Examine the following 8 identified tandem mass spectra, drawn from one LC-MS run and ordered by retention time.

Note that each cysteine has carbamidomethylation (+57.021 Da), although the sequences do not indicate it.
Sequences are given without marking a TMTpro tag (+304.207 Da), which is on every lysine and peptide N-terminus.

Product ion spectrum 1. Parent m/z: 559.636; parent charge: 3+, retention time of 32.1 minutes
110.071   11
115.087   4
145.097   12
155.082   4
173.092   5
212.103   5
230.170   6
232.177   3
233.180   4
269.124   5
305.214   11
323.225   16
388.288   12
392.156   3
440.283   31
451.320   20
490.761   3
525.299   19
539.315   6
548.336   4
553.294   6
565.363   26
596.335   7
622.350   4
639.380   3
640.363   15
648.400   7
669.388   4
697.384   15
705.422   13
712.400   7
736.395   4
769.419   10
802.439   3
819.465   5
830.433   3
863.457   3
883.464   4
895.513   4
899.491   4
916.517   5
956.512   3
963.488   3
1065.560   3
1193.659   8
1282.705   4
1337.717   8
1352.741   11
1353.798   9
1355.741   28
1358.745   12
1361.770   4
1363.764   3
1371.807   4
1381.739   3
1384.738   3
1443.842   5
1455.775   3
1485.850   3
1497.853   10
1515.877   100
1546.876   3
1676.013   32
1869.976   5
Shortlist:
  TAYGPNGM(ox)NK (firm, 99%)
Mods: oxidation on M8 | Intensity explained: 26% | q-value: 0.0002 | Protein's organism: Rattus norvegicus
Fragment annotation:
110.071   11 = ?
115.087   4 = ?
145.097   12 = ?
155.082   4 = ?
173.092   5 = ?
212.103   5 = ?
230.170   6 = ?
232.177   3 = ?
233.180   4 = ?
269.124   5 = ?
305.214   11 = intact tag
323.225   16 = ?
388.288   12 = ?
392.156   3 = ?
440.283   31 = ?
451.320   20 = y(1)
490.761   3 = y(6)++
525.299   19 = ?
539.315   6 = ?
548.336   4 = y(2)-NH3
553.294   6 = ?
565.363   26 = y(2)
596.335   7 = ?
622.350   4 = b(3)-H2O
639.380   3 = ?
640.363   15 = b(3)
648.400   7 = y(3)-CH4SO
669.388   4 = a(4)
697.384   15 = b(4)
705.422   13 = y(4)-CH4SO
712.400   7 = y(3)
736.395   4 = ?
769.419   10 = y(4)
802.439   3 = ?
819.465   5 = y(5)-CH4SO
830.433   3 = ?
863.457   3 = ?
883.464   4 = y(5)
895.513   4 = ?
899.491   4 = ?
916.517   5 = y(6)-CH4SO
956.512   3 = ?
963.488   3 = y(6)-NH3
1065.560   3 = ?
1193.659   8 = ?
1282.705   4 = ?
1337.717   8 = ?
1352.741   11 = ?
1353.798   9 = ?
1355.741   28 = ?
1358.745   12 = ?
1361.770   4 = ?
1363.764   3 = ?
1371.807   4 = ?
1381.739   3 = ?
1384.738   3 = ?
1443.842   5 = ?
1455.775   3 = ?
1485.850   3 = ?
1497.853   10 = ?
1515.877   100 = ?
1546.876   3 = ?
1676.013   32 = ?
1869.976   5 = ?

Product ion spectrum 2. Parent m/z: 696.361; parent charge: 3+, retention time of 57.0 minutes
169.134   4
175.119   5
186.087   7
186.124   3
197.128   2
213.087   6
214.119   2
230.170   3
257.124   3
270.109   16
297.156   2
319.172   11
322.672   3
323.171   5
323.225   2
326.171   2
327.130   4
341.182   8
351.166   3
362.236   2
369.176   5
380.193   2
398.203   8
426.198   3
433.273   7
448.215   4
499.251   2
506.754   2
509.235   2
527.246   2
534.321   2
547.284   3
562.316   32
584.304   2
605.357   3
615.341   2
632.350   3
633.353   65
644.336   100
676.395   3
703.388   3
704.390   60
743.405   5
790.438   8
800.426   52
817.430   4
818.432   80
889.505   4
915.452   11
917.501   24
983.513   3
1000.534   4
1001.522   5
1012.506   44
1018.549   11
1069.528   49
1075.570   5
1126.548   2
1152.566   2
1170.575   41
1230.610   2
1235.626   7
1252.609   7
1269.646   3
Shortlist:
  GAEAANVTGPDGVPVEGSR (firm, 99%)
Mods: only the fixed ones | Intensity explained: 91% | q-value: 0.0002
Fragment annotation:
169.134   4 = int VP-CO
175.119   5 = y(1)
186.087   7 = int AN
186.124   3 = int NV-CO
197.128   2 = int VP
213.087   6 = int PD
214.119   2 = int NV
230.170   3 = ?
257.124   3 = int AAN
270.109   16 = int GPD
297.156   2 = ?
319.172   11 = y(3)
322.672   3 = y(6)++
323.171   5 = ?
323.225   2 = ?
326.171   2 = int PVE
327.130   4 = int GPDG
341.182   8 = ?
351.166   3 = ?
362.236   2 = b(1)
369.176   5 = int PDGV
380.193   2 = ?
398.203   8 = ?
426.198   3 = ?
433.273   7 = b(2)
448.215   4 = y(4)
499.251   2 = ?
506.754   2 = y(10)++
509.235   2 = ?
527.246   2 = ?
534.321   2 = a(3)
547.284   3 = y(5)
562.316   32 = b(3)
584.304   2 = ?
605.357   3 = a(4)
615.341   2 = b(4)-H2O
632.350   3 = ?
633.353   65 = b(4)
644.336   100 = y(6)
676.395   3 = a(5)
703.388   3 = ?
704.390   60 = b(5)
743.405   5 = y(7)
790.438   8 = a(6)
800.426   52 = y(8)
817.430   4 = ?
818.432   80 = b(6)
889.505   4 = a(7)
915.452   11 = y(9)
917.501   24 = b(7)
983.513   3 = ?
1000.534   4 = b(8)-H2O
1001.522   5 = b(8)-NH3
1012.506   44 = y(10)
1018.549   11 = b(8)
1069.528   49 = y(11)
1075.570   5 = b(9)
1126.548   2 = ?
1152.566   2 = y(12)-H2O
1170.575   41 = y(12)
1230.610   2 = ?
1235.626   7 = ?
1252.609   7 = y(13)-NH3
1269.646   3 = y(13)

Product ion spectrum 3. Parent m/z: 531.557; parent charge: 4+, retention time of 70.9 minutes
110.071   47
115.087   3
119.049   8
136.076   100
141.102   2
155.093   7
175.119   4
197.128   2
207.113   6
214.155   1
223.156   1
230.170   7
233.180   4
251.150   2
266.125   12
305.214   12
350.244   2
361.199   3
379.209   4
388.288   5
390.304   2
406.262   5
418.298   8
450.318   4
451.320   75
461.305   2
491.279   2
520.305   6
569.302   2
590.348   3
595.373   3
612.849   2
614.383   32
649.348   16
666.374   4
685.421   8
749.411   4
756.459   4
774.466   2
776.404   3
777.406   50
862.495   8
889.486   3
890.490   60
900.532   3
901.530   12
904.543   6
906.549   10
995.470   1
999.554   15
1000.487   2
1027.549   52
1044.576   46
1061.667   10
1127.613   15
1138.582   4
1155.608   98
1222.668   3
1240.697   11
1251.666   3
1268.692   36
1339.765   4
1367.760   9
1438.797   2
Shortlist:
  TNEQIHQLVAAYK (firm, 99%)
Mods: only the fixed ones | Intensity explained: 79% | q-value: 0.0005
Fragment annotation:
110.071   47 = imm(H)
115.087   3 = ?
119.049   8 = ?
136.076   100 = imm(Y)
141.102   2 = ?
155.093   7 = ?
175.119   4 = ?
197.128   2 = ?
207.113   6 = ?
214.155   1 = ?
223.156   1 = int IH-CO
230.170   7 = ?
233.180   4 = ?
251.150   2 = int IH
266.125   12 = int HQ
305.214   12 = intact tag
350.244   2 = ?
361.199   3 = ?
379.209   4 = int QIH
388.288   5 = ?
390.304   2 = ?
406.262   5 = b(1)
418.298   8 = ?
450.318   4 = ?
451.320   75 = y(1)
461.305   2 = ?
491.279   2 = ?
520.305   6 = b(2)
569.302   2 = b(7)-H2O++
590.348   3 = ?
595.373   3 = ?
612.849   2 = ?
614.383   32 = y(2)
649.348   16 = b(3)
666.374   4 = ?
685.421   8 = y(3)
749.411   4 = a(4)
756.459   4 = y(4)
774.466   2 = ?
776.404   3 = ?
777.406   50 = b(4)
862.495   8 = a(5)
889.486   3 = ?
890.490   60 = b(5)
900.532   3 = ?
901.530   12 = ?
904.543   6 = ?
906.549   10 = ?
995.470   1 = ?
999.554   15 = a(6)
1000.487   2 = ?
1027.549   52 = b(6)
1044.576   46 = ?
1061.667   10 = ?
1127.613   15 = a(7)
1138.582   4 = b(7)-NH3
1155.608   98 = b(7)
1222.668   3 = ?
1240.697   11 = a(8)
1251.666   3 = b(8)-NH3
1268.692   36 = b(8)
1339.765   4 = a(9)
1367.760   9 = b(9)
1438.797   2 = b(10)

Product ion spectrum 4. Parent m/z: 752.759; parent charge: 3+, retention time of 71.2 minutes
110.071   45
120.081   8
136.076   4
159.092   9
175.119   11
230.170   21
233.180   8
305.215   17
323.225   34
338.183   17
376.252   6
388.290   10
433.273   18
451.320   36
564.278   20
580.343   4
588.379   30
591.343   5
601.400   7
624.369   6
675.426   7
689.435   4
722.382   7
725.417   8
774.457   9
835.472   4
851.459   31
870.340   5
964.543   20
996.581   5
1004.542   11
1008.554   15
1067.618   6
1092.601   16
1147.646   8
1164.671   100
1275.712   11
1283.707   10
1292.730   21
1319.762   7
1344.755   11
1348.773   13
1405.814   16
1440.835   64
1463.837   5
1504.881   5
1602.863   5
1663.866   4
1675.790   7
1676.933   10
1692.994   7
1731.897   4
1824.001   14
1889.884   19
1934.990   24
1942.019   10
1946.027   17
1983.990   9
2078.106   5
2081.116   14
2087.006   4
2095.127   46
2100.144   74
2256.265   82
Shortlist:
  QFGDVLQPAKPEYR (firm, 99%)
Mods: only the fixed ones | Intensity explained: 42% | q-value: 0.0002 | Protein's organism: Rattus norvegicus
Fragment annotation:
110.071   45 = ?
120.081   8 = imm(F)
136.076   4 = imm(Y)
159.092   9 = ?
175.119   11 = y(1)
230.170   21 = ?
233.180   8 = ?
305.215   17 = intact tag
323.225   34 = ?
338.183   17 = y(2)
376.252   6 = ?
388.290   10 = ?
433.273   18 = b(1)
451.320   36 = ?
564.278   20 = y(4)
580.343   4 = b(2)
588.379   30 = ?
591.343   5 = ?
601.400   7 = int PAK
624.369   6 = ?
675.426   7 = ?
689.435   4 = ?
722.382   7 = ?
725.417   8 = ?
774.457   9 = ?
835.472   4 = ?
851.459   31 = b(5)
870.340   5 = ?
964.543   20 = b(6)
996.581   5 = y(5)
1004.542   11 = ?
1008.554   15 = ?
1067.618   6 = y(6)
1092.601   16 = b(7)
1147.646   8 = y(7)-NH3
1164.671   100 = y(7)
1275.712   11 = y(8)-NH3
1283.707   10 = ?
1292.730   21 = y(8)
1319.762   7 = ?
1344.755   11 = ?
1348.773   13 = ?
1405.814   16 = y(9)
1440.835   64 = ?
1463.837   5 = ?
1504.881   5 = y(10)
1602.863   5 = ?
1663.866   4 = ?
1675.790   7 = ?
1676.933   10 = y(12)
1692.994   7 = b(10)
1731.897   4 = ?
1824.001   14 = y(13)
1889.884   19 = ?
1934.990   24 = ?
1942.019   10 = ?
1946.027   17 = ?
1983.990   9 = ?
2078.106   5 = ?
2081.116   14 = ?
2087.006   4 = ?
2095.127   46 = ?
2100.144   74 = ?
2256.265   82 = prec

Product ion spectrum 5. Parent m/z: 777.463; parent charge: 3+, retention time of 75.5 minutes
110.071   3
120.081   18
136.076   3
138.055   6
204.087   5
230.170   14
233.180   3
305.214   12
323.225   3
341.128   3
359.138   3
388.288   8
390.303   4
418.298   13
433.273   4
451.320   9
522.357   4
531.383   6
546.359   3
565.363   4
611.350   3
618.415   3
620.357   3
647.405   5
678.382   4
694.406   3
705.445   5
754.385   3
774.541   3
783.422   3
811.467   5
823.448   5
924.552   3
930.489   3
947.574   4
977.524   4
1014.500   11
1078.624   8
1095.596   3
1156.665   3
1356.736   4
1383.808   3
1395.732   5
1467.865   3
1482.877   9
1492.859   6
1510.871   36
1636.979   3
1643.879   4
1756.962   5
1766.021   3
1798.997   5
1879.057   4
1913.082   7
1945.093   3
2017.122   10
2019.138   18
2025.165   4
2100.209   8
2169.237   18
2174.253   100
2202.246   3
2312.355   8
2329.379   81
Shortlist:
  IISSIEQKEENK (good, 90%)
Mods: only the fixed ones | Intensity explained: 15% | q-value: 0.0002 | Protein's organism: Rattus norvegicus
Fragment annotation:
110.071   3 = ?
120.081   18 = ?
136.076   3 = ?
138.055   6 = ?
204.087   5 = ?
230.170   14 = ?
233.180   3 = ?
305.214   12 = intact tag
323.225   3 = ?
341.128   3 = ?
359.138   3 = ?
388.288   8 = ?
390.303   4 = a(1)
418.298   13 = b(1)
433.273   4 = ?
451.320   9 = y(1)
522.357   4 = ?
531.383   6 = b(2)
546.359   3 = ?
565.363   4 = y(2)
611.350   3 = ?
618.415   3 = b(3)
620.357   3 = ?
647.405   5 = ?
678.382   4 = ?
694.406   3 = y(3)
705.445   5 = b(4)
754.385   3 = ?
774.541   3 = ?
783.422   3 = ?
811.467   5 = ?
823.448   5 = y(4)
924.552   3 = ?
930.489   3 = ?
947.574   4 = b(6)
977.524   4 = ?
1014.500   11 = ?
1078.624   8 = ?
1095.596   3 = ?
1156.665   3 = ?
1356.736   4 = ?
1383.808   3 = y(6)
1395.732   5 = ?
1467.865   3 = ?
1482.877   9 = ?
1492.859   6 = ?
1510.871   36 = ?
1636.979   3 = b(9)
1643.879   4 = ?
1756.962   5 = ?
1766.021   3 = b(10)
1798.997   5 = ?
1879.057   4 = ?
1913.082   7 = y(11)
1945.093   3 = ?
2017.122   10 = ?
2019.138   18 = ?
2025.165   4 = ?
2100.209   8 = ?
2169.237   18 = ?
2174.253   100 = ?
2202.246   3 = ?
2312.355   8 = ?
2329.379   81 = ?

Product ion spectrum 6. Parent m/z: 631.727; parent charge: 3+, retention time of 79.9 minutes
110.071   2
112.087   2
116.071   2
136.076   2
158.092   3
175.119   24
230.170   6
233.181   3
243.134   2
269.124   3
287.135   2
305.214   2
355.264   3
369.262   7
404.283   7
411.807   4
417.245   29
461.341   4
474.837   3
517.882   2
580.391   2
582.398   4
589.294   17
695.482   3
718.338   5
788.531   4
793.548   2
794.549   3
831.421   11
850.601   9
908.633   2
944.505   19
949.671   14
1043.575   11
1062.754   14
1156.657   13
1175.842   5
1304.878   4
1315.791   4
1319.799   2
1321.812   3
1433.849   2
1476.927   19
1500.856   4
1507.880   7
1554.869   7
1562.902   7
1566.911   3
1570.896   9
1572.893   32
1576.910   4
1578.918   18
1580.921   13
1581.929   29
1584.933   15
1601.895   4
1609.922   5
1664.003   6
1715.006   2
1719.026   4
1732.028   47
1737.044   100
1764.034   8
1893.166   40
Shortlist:
  KLVIIEGDLER (firm, 99%)
Mods: only the fixed ones | Intensity explained: 39% | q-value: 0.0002
Fragment annotation:
110.071   2 = ?
112.087   2 = imm(R-NH3)
116.071   2 = ?
136.076   2 = ?
158.092   3 = y(1)-NH3
175.119   24 = y(1)
230.170   6 = ?
233.181   3 = ?
243.134   2 = ?
269.124   3 = ?
287.135   2 = y(2)-NH3
305.214   2 = intact tag
355.264   3 = ?
369.262   7 = b(1)++
404.283   7 = ?
411.807   4 = ?
417.245   29 = y(3)
461.341   4 = ?
474.837   3 = ?
517.882   2 = ?
580.391   2 = ?
582.398   4 = ?
589.294   17 = y(5)
695.482   3 = ?
718.338   5 = y(6)
788.531   4 = ?
793.548   2 = ?
794.549   3 = ?
831.421   11 = y(7)
850.601   9 = b(2)
908.633   2 = ?
944.505   19 = y(8)
949.671   14 = b(3)
1043.575   11 = y(9)
1062.754   14 = b(4)
1156.657   13 = y(10)
1175.842   5 = b(5)
1304.878   4 = b(6)
1315.791   4 = ?
1319.799   2 = ?
1321.812   3 = ?
1433.849   2 = ?
1476.927   19 = b(8)
1500.856   4 = ?
1507.880   7 = ?
1554.869   7 = ?
1562.902   7 = ?
1566.911   3 = ?
1570.896   9 = ?
1572.893   32 = ?
1576.910   4 = ?
1578.918   18 = ?
1580.921   13 = ?
1581.929   29 = ?
1584.933   15 = ?
1601.895   4 = ?
1609.922   5 = ?
1664.003   6 = ?
1715.006   2 = ?
1719.026   4 = ?
1732.028   47 = ?
1737.044   100 = ?
1764.034   8 = ?
1893.166   40 = prec

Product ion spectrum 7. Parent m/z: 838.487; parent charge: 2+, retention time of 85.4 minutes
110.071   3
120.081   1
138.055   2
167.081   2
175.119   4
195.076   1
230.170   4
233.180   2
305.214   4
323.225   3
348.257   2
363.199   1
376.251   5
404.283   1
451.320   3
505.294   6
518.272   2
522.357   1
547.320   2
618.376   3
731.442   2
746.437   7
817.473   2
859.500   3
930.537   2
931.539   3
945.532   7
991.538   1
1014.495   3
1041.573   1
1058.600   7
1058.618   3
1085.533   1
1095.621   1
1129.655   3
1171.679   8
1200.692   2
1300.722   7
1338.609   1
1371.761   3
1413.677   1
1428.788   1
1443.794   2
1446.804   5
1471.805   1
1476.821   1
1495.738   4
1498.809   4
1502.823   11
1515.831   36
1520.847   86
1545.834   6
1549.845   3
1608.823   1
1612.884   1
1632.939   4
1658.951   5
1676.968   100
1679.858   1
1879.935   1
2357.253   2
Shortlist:
  AELQAQLAALSTR (firm, 99%)
Mods: only the fixed ones | Intensity explained: 20% | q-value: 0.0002 | Protein's organism: Rattus norvegicus
Fragment annotation:
110.071   3 = ?
120.081   1 = ?
138.055   2 = ?
167.081   2 = ?
175.119   4 = y(1)
195.076   1 = ?
230.170   4 = ?
233.180   2 = ?
305.214   4 = intact tag
323.225   3 = ?
348.257   2 = a(1)
363.199   1 = y(3)
376.251   5 = b(1)
404.283   1 = ?
451.320   3 = ?
505.294   6 = b(2)
518.272   2 = ?
522.357   1 = ?
547.320   2 = y(5)
618.376   3 = b(3)
731.442   2 = y(7)
746.437   7 = b(4)
817.473   2 = b(5)
859.500   3 = y(8)
930.537   2 = y(9)
931.539   3 = ?
945.532   7 = b(6)
991.538   1 = ?
1014.495   3 = ?
1041.573   1 = ?
1058.600   7 = y(10)
1058.618   3 = b(7)
1085.533   1 = ?
1095.621   1 = ?
1129.655   3 = b(8)
1171.679   8 = y(11)
1200.692   2 = b(9)
1300.722   7 = y(12)
1338.609   1 = ?
1371.761   3 = ?
1413.677   1 = ?
1428.788   1 = ?
1443.794   2 = ?
1446.804   5 = ?
1471.805   1 = ?
1476.821   1 = ?
1495.738   4 = ?
1498.809   4 = ?
1502.823   11 = ?
1515.831   36 = ?
1520.847   86 = ?
1545.834   6 = ?
1549.845   3 = ?
1608.823   1 = ?
1612.884   1 = ?
1632.939   4 = ?
1658.951   5 = ?
1676.968   100 = ?
1679.858   1 = ?
1879.935   1 = ?
2357.253   2 = ?

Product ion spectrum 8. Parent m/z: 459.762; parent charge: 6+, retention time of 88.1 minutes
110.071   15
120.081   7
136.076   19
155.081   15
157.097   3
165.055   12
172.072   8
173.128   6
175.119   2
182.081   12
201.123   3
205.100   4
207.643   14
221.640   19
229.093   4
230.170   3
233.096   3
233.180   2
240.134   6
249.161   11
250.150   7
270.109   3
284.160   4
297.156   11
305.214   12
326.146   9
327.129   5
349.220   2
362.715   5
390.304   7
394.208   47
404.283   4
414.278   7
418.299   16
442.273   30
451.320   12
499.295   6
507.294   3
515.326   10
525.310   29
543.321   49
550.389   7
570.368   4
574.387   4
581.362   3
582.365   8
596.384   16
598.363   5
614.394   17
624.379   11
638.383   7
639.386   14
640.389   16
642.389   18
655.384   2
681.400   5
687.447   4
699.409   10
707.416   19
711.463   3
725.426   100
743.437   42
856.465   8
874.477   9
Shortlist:
  HTVTMIPGDGIGPELMLHVK (good, 90%)
Mods: only the fixed ones | Intensity explained: 56% | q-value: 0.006 | Protein's organism: Rattus norvegicus
Fragment annotation:
110.071   15 = imm(H)
120.081   7 = ?
136.076   19 = ?
155.081   15 = int PG
157.097   3 = ?
165.055   12 = ?
172.072   8 = ?
173.128   6 = int TV-CO
175.119   2 = ?
182.081   12 = ?
201.123   3 = int TV
205.100   4 = int TM-CO
207.643   14 = ?
221.640   19 = b(1)++
229.093   4 = ?
230.170   3 = ?
233.096   3 = int TM
233.180   2 = ?
240.134   6 = ?
249.161   11 = ?
250.150   7 = ?
270.109   3 = int PGD
284.160   4 = ?
297.156   11 = ?
305.214   12 = intact tag
326.146   9 = ?
327.129   5 = int PGDG
349.220   2 = ?
362.715   5 = ?
390.304   7 = ?
394.208   47 = ?
404.283   4 = ?
414.278   7 = a(1)
418.299   16 = ?
442.273   30 = b(1)
451.320   12 = y(1)
499.295   6 = ?
507.294   3 = ?
515.326   10 = a(2)
525.310   29 = b(2)-H2O
543.321   49 = b(2)
550.389   7 = y(2)
570.368   4 = ?
574.387   4 = ?
581.362   3 = ?
582.365   8 = ?
596.384   16 = ?
598.363   5 = ?
614.394   17 = a(3)
624.379   11 = b(3)-H2O
638.383   7 = ?
639.386   14 = ?
640.389   16 = ?
642.389   18 = b(3)
655.384   2 = y(9)-H2O++
681.400   5 = ?
687.447   4 = y(3)
699.409   10 = ?
707.416   19 = ?
711.463   3 = ?
725.426   100 = b(4)-H2O
743.437   42 = b(4)
856.465   8 = b(5)-H2O
874.477   9 = b(5)

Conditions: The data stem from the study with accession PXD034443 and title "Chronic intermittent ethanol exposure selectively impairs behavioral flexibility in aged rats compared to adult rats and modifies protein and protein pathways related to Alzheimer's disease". Organism of origin: Rattus norvegicus. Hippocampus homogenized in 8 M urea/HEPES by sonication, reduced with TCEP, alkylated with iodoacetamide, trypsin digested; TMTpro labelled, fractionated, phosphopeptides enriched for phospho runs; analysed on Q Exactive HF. The proteins were cleaved with trypsin. Run on Q Exactive HF.